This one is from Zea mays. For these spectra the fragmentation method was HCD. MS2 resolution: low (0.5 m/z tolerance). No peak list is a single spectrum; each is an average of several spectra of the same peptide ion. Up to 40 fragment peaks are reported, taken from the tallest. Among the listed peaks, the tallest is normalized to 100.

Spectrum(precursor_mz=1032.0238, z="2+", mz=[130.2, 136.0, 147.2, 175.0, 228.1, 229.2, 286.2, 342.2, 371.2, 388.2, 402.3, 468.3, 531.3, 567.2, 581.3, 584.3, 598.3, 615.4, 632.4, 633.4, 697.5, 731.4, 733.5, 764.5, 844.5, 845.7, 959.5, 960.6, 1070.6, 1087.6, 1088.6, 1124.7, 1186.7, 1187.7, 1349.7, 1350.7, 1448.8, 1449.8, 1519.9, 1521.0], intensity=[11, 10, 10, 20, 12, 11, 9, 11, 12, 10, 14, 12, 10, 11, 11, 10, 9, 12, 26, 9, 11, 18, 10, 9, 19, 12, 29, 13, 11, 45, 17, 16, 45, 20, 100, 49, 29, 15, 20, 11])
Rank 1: LNNSDAVYVQDLVTEVQR (99%)
Formula: C88H143N25O32
Matched intensity: 82%
What each peak is: 175.0 y1+, 402.3 y3+, 531.3 y4+, 632.4 y5+, 731.4 y6+, 844.5 y7+, 959.5 y8+, 1087.6 y9+, 1186.7 y10+, 1349.7 y11+, 1448.8 y12+, 1519.9 y13+, 228.1 b2+, 342.2 b3+, 615.4 b6+, 286.2 y2-NH3+, 1070.6 y9-NH3+, 598.3 b6-NH3+, 697.5 b7-NH3+, 136.0 imm Y, 633.4 y5+ isotope, 845.7 y7+ isotope, 960.6 y8+ isotope, 1088.6 y9+ isotope, 1187.7 y10+ isotope, 1350.7 y11+ isotope, 1449.8 y12+ isotope, 1521.0 y13+ isotope